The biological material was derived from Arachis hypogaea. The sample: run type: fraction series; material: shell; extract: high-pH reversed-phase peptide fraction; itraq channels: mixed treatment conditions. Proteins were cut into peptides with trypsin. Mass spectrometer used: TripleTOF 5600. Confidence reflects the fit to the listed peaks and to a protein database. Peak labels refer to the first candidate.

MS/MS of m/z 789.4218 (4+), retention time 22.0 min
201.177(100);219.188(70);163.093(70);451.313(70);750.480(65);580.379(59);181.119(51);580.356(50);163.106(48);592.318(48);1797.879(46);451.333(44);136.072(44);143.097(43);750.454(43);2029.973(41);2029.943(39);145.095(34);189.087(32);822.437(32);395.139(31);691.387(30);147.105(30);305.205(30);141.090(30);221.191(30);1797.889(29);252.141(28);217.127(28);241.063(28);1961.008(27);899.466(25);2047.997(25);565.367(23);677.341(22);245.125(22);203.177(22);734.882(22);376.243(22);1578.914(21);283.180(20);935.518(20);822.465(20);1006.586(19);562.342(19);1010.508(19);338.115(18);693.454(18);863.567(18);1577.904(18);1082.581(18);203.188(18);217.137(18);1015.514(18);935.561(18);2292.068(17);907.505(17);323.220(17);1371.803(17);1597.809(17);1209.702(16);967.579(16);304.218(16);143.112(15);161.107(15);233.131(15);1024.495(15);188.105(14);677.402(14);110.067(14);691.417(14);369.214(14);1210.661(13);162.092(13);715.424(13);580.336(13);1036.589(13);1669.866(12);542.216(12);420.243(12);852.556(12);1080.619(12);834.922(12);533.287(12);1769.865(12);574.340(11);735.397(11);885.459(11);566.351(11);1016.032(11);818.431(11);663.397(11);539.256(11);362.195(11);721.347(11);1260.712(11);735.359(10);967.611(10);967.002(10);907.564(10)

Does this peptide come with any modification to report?
Yes. Mods: an iTRAQ 8-plex tag on the N-terminus, an iTRAQ 8-plex tag on K1 and an iTRAQ 8-plex tag on K19.

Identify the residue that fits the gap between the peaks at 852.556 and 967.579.
The gap equals 115.023 and corresponds to aspartate (D), which has a residue mass of 115.027.

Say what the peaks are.
y1	451.31
y2	580.36
y3	693.45
y4	750.45
y5	863.57
b2	852.56
b3	967.58
b4	1082.58
b7 2+	734.88
b8	1597.81
b9 2+	834.92
b10	1797.88
b12	2048.00
b12 2+	1024.50
b14	2292.07
y2-H2O	562.34
y10-NH3 2+	735.40
y12-NH3	1669.87
b4-NH3 2+	533.29
b12-H2O	2029.94

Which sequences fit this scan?
(itraq8)-K(itraq8)DDDRDDEAEYSPFLGIEK(itraq8)
Posterior probability: 0.95
Other contenders: none